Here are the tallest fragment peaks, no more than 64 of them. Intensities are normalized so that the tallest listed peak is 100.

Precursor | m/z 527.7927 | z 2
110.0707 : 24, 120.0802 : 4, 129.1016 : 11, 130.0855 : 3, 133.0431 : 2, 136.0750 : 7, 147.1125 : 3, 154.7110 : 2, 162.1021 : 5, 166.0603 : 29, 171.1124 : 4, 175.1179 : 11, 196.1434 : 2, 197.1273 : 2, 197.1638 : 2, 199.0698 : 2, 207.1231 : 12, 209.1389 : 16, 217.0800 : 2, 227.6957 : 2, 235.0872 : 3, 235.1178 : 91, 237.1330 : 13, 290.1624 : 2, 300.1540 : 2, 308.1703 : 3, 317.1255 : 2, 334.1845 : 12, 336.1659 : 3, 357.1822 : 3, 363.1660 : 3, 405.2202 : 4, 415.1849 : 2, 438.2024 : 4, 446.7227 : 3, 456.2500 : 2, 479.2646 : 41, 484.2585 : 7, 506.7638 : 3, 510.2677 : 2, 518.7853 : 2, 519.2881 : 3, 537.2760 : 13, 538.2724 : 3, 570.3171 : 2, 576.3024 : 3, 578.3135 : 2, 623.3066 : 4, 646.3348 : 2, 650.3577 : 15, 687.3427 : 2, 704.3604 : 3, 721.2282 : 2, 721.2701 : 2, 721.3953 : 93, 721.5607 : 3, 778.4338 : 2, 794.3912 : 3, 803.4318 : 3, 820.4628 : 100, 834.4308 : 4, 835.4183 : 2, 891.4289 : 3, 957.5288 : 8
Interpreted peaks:
mz,ion
175.1179,y1
537.2760,y4
650.3577,y5
721.3953,y6
820.4628,y7
957.5288,y8
479.2646,y8^2
235.1178,b2
334.1845,b3
405.2202,b4
357.1822,y3-17
803.4318,y7-17
207.1231,a2
518.7853,precursor-18^2
171.1124,internal-VA
209.1389,internal-HV-28
237.1330,internal-HV
308.1703,internal-HVA
363.1660,internal-YQA
110.0707,imm. H
136.0750,imm. Y
Possible sequences: {"PHVALYQAR": "99%"}
Precursor error: -1.1 ppm
Cleavages seen: 6 of 8
From protein: Hypoxia up-regulated protein 1 (HYOU1, Q9Y4L1)
Protein positions: 111-119

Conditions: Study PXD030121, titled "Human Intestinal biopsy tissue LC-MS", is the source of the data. This one is from Homo sapiens. Sample details: material: colon biopsy tissue; clinical group: severe ulcerative colitis; treatment: none (no infliximab history). For digestion, trypsin was used. Fragmentation was carried out by HCD, with Orbitrap Exploris 480 as the instrument.